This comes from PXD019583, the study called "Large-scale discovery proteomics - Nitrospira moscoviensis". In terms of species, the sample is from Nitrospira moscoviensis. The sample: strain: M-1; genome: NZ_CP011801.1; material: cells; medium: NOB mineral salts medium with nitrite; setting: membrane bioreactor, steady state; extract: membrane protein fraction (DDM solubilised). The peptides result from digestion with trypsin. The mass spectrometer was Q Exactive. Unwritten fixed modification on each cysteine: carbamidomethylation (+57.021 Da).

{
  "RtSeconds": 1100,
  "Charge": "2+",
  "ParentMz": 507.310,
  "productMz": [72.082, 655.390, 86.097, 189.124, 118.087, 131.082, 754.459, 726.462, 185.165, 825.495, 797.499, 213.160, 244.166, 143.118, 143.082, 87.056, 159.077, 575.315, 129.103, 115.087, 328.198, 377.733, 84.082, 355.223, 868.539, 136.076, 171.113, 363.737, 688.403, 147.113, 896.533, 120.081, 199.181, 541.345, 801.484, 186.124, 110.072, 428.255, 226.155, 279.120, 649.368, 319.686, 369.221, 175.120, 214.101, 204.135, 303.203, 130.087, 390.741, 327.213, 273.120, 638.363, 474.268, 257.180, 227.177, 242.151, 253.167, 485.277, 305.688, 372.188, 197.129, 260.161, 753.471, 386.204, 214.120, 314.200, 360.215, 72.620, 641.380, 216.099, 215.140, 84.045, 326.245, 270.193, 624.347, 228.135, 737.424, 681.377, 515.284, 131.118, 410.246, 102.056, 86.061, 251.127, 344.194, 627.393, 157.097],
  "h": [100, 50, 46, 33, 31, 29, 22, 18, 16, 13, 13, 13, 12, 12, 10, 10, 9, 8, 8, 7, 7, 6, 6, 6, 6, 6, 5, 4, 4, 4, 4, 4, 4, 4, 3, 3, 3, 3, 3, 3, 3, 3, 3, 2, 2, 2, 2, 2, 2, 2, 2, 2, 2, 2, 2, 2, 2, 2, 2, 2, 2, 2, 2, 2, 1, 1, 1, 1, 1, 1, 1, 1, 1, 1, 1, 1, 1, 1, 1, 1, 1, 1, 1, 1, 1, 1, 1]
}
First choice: LRGTLNVAAV - 0.99
Modifications: none | Monoisotopic mass: 1012.6029 Da | Intensity explained: 72% | From protein: Chaperonin GroEL (groEL, A0A0K2G9S5) | Residues: 266-275 | Protein's organism: Nitrospira moscoviensis | Cleavage: one end was not made by the enzyme | Residues the ladder does not order: L1-R2, T4-L5
Peak labels: 72.082 is imm(V), 655.390 is b6+, 86.097 is imm(L/I), 189.124 is y2+, 118.087 is y1+, 131.082 is GT-CO internal, 754.459 is b7+, 726.462 is a7+, 825.495 is b8+, 797.499 is a8+, 143.082 is AA internal, 87.056 is imm(N), 159.077 is GT internal, 115.087 is AA-CO internal, 328.198 is b6++, 377.733 is b7++, 868.539 is a9+, 171.113 is y2-H2O+, 896.533 is b9+, 541.345 is b5+, 186.124 is NV-CO internal, 319.686 is b6-NH3++, 369.221 is b7-NH3++, 327.213 is b3+, 638.363 is b6-NH3+, 242.151 is y3-H2O+, 253.167 is b2-NH3+, 197.129 is TL-H2O internal, 260.161 is y3+, 386.204 is GTLN internal, 214.120 is NV internal, 215.140 is TL internal, 270.193 is b2+, 228.135 is LN internal, 627.393 is a6+